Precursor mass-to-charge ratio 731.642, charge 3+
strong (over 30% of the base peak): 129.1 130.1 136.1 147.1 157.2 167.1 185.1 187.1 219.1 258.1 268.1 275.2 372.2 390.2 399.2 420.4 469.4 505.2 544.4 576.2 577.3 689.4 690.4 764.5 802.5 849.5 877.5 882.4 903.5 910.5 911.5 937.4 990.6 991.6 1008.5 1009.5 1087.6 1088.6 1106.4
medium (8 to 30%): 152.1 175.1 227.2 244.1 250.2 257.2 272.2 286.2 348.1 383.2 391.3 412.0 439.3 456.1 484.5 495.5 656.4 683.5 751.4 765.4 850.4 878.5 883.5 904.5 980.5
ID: ST[Phospho]ERS[Phospho]QEGAPSTLLADDQK
Probability: 0.45
Close rivals: S[Phospho]TERS[Phospho]QEGAPSTLLADDQK (0.35); S[Phospho]T[Phospho]ERSQEGAPSTLLADDQK (0.15)
These differ only in where the modification sits.
Measured neutral mass: 2191.904 Da
Matched peaks, taking the likeliest candidate:
129.1 → y1-18
147.1 → y1
257.2 → y2-18
275.2 → y2
390.2 → y3
469.4 → b8-98^2+
505.2 → y4
544.4 → y10^2+
576.2 → y5
577.3 → y5 iso1
689.4 → y6
690.4 → y6 iso1
751.4 → b6-98
802.5 → y7
903.5 → y8
904.5 → y8 iso1
937.4 → b8-98
990.6 → y9
991.6 → y9 iso1
1008.5 → b9-98
1009.5 → b9-98 iso1
1087.6 → y10
1106.4 → b9

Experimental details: The material is from Mus musculus. Source instrument: Orbitrap Fusion Lumos. Fragments were measured at unit resolution, so match them within 0.5 m/z.